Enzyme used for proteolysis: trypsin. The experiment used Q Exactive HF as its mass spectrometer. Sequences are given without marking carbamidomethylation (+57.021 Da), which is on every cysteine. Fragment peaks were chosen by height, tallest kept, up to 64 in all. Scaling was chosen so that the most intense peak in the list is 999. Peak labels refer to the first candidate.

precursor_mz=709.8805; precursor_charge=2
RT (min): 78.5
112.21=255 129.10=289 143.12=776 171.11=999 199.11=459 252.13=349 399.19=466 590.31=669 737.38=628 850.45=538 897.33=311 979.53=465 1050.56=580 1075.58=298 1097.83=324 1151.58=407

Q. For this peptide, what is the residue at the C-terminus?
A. Lysine, written K.

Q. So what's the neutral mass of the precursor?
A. 1417.746 Da, from (m/z − 1.00728) × 2.

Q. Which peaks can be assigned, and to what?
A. 129.10: y1-H2O, 143.12: a2, 171.11: b2, 199.11: PT internal, 399.19: PTAE internal, 590.31: y5, 737.38: y6, 850.45: y7, 1050.56: y9, 1151.58: y10

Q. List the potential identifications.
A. GLPTAELFSQLDK
Confidence: 0.99

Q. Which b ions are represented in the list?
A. b2.